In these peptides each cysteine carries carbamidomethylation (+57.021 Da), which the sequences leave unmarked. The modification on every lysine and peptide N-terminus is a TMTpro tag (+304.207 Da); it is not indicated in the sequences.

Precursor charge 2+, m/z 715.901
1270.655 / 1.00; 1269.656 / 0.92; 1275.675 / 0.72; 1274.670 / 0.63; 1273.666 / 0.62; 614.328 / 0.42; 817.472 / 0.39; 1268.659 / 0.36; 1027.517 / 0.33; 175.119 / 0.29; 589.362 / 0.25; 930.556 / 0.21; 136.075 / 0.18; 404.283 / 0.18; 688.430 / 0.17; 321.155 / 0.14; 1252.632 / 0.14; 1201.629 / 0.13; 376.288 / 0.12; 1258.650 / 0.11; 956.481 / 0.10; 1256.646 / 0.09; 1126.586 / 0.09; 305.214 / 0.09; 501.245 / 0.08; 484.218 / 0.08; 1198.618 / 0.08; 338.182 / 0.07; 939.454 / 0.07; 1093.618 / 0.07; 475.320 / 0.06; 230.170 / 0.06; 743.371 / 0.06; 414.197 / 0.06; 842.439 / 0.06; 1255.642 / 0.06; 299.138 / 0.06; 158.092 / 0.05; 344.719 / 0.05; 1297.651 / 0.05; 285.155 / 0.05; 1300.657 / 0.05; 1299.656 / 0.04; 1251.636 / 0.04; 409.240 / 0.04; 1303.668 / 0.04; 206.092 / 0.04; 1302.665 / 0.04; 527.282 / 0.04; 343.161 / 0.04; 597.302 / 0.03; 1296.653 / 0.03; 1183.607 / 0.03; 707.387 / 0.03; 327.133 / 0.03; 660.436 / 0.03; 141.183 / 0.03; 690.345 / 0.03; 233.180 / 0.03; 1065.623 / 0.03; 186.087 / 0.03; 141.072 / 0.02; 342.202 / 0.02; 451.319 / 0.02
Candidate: VANVELYYR [99%]
Molecular formula: C60[13C]7H104N14[15N]2O18; Monoisotopic mass: 1429.7890 Da; Backbone bonds with an ion: 8 of 8; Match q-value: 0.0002; Source protein: Clathrin heavy chain 1 (CLTC, Q00610); Residues: 1398-1406; Organism: Homo sapiens; Order not fixed by the main ion series: none
Fragment assignments: 175.119 [y1] | 338.182 [y2] | 501.245 [y3] | 614.328 [y4] | 743.371 [y5] | 842.439 [y6] | 956.481 [y7] | 1027.517 [y8] | 404.283 [b1] | 475.320 [b2] | 589.362 [b3] | 688.430 [b4] | 817.472 [b5] | 930.556 [b6] | 1093.618 [b7] | 158.092 [y1-NH3] | 321.155 [y2-NH3] | 484.218 [y3-NH3] | 597.302 [y4-NH3] | 939.454 [y7-NH3] | 376.288 [a1] | 660.436 [a4] | 1065.623 [a7] | 707.387 [precursor-NH3++] | 285.155 [ANV internal] | 342.202 [VEL internal] | 343.161 [NVE internal] | 414.197 [ANVE internal] | 136.075 [Imm-Y] | 305.214 [cleaved tag]

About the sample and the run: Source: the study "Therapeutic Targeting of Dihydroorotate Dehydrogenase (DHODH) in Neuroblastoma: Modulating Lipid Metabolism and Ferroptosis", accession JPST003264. Organism(s): Homo sapiens. Sample conditions: strain: SK-N-BE(2)C; material: cells; medium: DMEM with 10% fetal bovine serum; mixed conditions: Regorafenib vs DMSO vehicle, DHODH shRNA knockdown vs LacZ control; fraction: fraction 7. Proteins were subjected to digestion with trypsin. Setup: Orbitrap Fusion Lumos, HCD.